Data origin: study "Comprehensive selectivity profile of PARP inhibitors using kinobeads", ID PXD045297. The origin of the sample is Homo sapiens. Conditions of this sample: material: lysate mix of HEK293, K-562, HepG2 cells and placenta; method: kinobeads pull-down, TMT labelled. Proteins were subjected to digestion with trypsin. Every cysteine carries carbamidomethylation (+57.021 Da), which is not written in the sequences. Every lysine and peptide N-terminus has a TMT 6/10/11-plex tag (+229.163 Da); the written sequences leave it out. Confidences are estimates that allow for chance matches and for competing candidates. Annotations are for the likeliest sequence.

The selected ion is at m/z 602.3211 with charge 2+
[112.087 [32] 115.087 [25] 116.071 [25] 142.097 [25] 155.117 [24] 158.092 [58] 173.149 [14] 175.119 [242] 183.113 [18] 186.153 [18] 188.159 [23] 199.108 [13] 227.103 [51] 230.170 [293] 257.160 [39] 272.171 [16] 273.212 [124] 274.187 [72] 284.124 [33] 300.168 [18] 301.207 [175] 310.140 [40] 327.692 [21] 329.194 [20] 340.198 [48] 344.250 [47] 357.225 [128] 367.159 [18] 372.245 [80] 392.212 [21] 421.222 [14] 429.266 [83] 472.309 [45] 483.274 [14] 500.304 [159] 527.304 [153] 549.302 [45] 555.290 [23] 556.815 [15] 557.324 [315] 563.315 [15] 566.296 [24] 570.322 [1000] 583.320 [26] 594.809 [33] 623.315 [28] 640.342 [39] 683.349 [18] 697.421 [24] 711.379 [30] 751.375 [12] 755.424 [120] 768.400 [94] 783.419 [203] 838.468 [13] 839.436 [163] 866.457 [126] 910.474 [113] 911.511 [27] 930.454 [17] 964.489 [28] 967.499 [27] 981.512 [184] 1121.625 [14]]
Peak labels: 175.119 y1 +R; 274.187 y2 +V; 421.222 y3 +M(+15.99); 301.207 b1 +A; 372.245 b2 +A; 429.266 b3 +G; 500.304 b4 +A; 557.324 b5 +G; 783.419 b7 +PE; 930.454 b8 +M(+15.99); 158.092 y1-NH3; 257.160 y2-NH3; 357.225 y3-CH4SO; 583.320 y5-CH4SO; 640.342 y6-CH4SO; 711.379 y7-CH4SO; 768.400 y8-CH4SO; 839.436 y9-CH4SO; 866.457 b8-CH4SO; 273.212 a1; 344.250 a2; 472.309 a4; 755.424 a7; 570.322 prec-CH4SO(2+); 284.124 GPE internal; 112.087 imm(R-NH3); 230.170 whole tag
Matches: {"AAGAGPEM(+15.99)VR": 0.99}
Mods: oxidation on M8 | Formula: C47[13C]4H87N14[15N]O16S | Mass error: -0.3 ppm | Intensity explained: 75% | Backbone bonds with an ion: 8 of 9 | Observed mass: 1202.628 Da | Termini: one end was not made by the enzyme | Stretches of unproven order: P6-E7